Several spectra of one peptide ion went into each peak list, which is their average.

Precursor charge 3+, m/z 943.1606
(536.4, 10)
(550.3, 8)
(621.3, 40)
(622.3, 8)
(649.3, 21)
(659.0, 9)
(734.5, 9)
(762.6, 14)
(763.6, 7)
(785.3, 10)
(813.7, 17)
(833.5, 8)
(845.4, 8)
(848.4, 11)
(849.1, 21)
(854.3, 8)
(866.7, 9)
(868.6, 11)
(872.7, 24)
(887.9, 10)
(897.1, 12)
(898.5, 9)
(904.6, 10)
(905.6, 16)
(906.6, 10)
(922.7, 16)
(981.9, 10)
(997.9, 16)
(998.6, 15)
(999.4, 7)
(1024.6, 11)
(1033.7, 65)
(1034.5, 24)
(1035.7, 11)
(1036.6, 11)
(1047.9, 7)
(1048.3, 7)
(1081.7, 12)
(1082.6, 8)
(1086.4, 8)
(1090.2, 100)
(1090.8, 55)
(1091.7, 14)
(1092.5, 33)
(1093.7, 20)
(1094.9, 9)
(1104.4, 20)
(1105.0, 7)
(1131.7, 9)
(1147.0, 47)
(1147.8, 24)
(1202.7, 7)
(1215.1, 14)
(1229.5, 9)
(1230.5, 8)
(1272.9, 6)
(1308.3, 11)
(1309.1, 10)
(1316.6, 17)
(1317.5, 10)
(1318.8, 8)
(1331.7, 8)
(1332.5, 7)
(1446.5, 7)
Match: LVADHLIAANLAGHDSHGIGMIPSYVR
Match probability: 99%
Modified residues: none
Chemical formula: C125H199N37O36S
Theoretical neutral mass: 2826.4599 Da
Explained intensity: 63%
Bond coverage: 17 of 26
Source protein: Hydroxycarboxylate dehydrogenase B (hcxB, P30178)
Species: Escherichia coli
Order not shown by the fragments: L1-V2, N10-L11, H14-D15, I19-G20, M21-I22, P23-R27
Assignments: 621.3 is y5; 1092.5 is y10; 1229.5 is y11 +H; 1316.6 is y12 +S; 659.0 is y12²⁺; 785.3 is y14²⁺ +HD; 813.7 is y15²⁺ +G; 997.9 is y19²⁺; 1033.7 is y20²⁺ +A; 1090.2 is y21²⁺ +I; 1147.0 is y22²⁺ +L; 1215.1 is y23²⁺ +H; 1272.9 is y24²⁺ +D; 1308.3 is y25²⁺ +A; 872.7 is y25³⁺; 649.3 is b6; 833.5 is b8 +IA; 904.6 is b9 +A; 1131.7 is b11 +NL; 1202.7 is b12 +A; 868.6 is b17²⁺; 897.1 is b18²⁺ +G; 981.9 is b20²⁺ +IG; 848.4 is y7-NH3; 1024.6 is y20-H2O²⁺; 887.9 is b18-H2O²⁺; 734.5 is y6 or a7; 849.1 is y16²⁺ or y24³⁺; 905.6 is y17²⁺ or y26³⁺; 622.3 is y5 iso1; 1093.7 is y10 iso1; 1230.5 is y11 iso1; 1317.5 is y12 iso1

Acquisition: Sample species: Escherichia coli. How were the ions fragmented? By CID. The fragment scans are low resolution (about ±0.5 m/z).